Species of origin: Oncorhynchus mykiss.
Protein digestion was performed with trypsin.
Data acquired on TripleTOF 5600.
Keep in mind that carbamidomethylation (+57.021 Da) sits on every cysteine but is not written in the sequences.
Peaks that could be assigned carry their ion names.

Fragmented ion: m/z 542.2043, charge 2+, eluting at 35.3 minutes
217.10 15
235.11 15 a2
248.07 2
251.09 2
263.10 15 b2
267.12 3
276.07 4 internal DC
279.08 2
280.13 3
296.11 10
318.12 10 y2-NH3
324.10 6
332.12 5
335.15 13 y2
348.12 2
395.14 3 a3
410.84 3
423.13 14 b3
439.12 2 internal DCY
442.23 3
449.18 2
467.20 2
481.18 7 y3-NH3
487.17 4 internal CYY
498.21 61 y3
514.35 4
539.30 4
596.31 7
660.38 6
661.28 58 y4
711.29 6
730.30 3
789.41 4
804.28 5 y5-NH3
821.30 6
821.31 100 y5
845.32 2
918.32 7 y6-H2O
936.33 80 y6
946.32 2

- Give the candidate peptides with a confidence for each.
  FDCYYCR (confidence 99%)